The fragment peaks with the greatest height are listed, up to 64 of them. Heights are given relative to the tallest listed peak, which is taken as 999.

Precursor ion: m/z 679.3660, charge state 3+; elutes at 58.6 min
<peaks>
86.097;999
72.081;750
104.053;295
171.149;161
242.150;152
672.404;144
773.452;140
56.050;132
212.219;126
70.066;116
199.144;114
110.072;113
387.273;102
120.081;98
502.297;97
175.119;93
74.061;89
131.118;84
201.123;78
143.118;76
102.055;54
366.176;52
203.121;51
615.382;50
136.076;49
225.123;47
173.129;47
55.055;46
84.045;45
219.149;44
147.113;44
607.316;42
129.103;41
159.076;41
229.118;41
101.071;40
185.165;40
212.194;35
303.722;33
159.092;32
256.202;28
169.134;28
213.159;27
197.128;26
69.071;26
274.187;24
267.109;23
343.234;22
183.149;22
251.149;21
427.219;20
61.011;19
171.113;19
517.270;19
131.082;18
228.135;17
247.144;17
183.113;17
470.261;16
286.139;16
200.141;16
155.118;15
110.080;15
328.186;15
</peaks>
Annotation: 175.119 = y1, 274.187 = y2, 387.273 = y3, 502.297 = y4, 615.382 = y5, 672.404 = y6, 773.452 = y7, 242.150 = b2, 470.261 = b4, 607.316 = b5, 517.270 = b9²⁺, 225.123 = b2-NH3, 131.082 = internal TG-CO, 143.118 = internal GL-CO, 159.076 = internal TG, 169.134 = internal PV-CO, 171.113 = internal GL, 173.129 = internal VT-CO, 183.113 = internal VT-H2O, 185.165 = internal LV-CO, 197.128 = internal PV, 200.141 = internal QV-CO, 201.123 = internal VT, 213.159 = internal LV, 228.135 = internal QV, 229.118 = internal VE, 267.109 = internal EH, 286.139 = internal GLD, 328.186 = internal DLV, 366.176 = internal VEH, 427.219 = internal PVTE, 70.066 = immonium P, 72.081 = immonium V, 74.061 = immonium T, 84.045 = immonium E-H2O, 86.097 = immonium L/I, 101.071 = immonium Q, 102.055 = immonium E, 104.053 = immonium M, 110.072 = immonium H
Match: IQVEHPVTEMVTGLDLVR
Estimated confidence: confident, 99%
Calculated mass: 2035.0772 Da
Cleavages seen: 11 of 17
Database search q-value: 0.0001
Precursor neutral mass: 2035.076 Da

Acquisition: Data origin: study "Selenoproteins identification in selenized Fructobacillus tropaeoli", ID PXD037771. The sample material stems from Fructobacillus tropaeoli. Recorded for this sample: strain: CRL 2034; material: cell-free extract; medium: MRSf; time: 24 h growth; extract: size-exclusion chromatography selenium peak fraction, trypsin digest. Proteolysis was carried out with trypsin. Which instrument and fragmentation? Q Exactive HF and HCD.